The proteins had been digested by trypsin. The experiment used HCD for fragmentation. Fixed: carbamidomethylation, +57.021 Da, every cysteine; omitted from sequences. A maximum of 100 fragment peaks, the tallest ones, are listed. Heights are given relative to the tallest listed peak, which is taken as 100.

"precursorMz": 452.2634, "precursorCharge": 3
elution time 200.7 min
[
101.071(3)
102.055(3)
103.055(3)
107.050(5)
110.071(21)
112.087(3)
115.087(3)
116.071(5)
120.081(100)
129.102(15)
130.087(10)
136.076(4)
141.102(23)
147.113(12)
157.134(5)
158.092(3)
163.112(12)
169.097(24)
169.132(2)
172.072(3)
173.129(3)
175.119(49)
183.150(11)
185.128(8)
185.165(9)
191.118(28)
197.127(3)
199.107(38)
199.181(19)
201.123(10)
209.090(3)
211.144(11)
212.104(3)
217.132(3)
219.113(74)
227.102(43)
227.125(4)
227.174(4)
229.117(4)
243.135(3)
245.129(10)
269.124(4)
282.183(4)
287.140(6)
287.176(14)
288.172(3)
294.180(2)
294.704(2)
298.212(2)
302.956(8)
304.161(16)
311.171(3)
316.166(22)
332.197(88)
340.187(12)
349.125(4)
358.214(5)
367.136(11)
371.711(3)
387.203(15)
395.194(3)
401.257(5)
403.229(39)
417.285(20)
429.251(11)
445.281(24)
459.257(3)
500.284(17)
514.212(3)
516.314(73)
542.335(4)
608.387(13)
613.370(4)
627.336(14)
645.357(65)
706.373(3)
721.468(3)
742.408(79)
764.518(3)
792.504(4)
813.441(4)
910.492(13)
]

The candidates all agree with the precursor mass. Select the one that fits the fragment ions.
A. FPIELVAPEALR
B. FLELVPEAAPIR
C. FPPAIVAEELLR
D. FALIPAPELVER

D
Count the b and y ions that match: 3 for A, 1 for B, 2 for C and 14 for D.

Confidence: 99%
Fragment matches:
* 120.081 = immonium F
* 332.197 = b3+
* 742.408 = y6+
* 219.113 = b2+
* 516.314 = y4+
* 645.357 = y5+
* 175.119 = y1+
* 227.102 = PE internal
* 403.229 = y3+
* 199.107 = PE-CO internal
* 191.118 = a2+
* 169.097 = PA internal
* 445.281 = b4+
* 141.102 = PA-CO internal
* 417.285 = a4+
* 199.181 = LI-CO internal
* 304.161 = y2+
* 910.492 = y8+
* 340.187 = PEL internal
* 211.144 = IP internal
* 183.150 = IP-CO internal
* 201.123 = VE-CO internal
* 185.128 = AL internal
* 157.134 = AL-CO internal
* 542.335 = b5+
* 613.370 = b6+
* 282.183 = IPA internal
* 229.117 = VE internal
* 227.174 = LI internal
* 813.441 = y7+
* 243.135 = EL internal
* 371.711 = y6++
* 102.055 = immonium E
* 209.090 = PE-H2O internal
* 395.194 = PAPE internal
* 158.092 = y1-NH3+
* 112.087 = immonium R-NH3
* 298.212 = ALI internal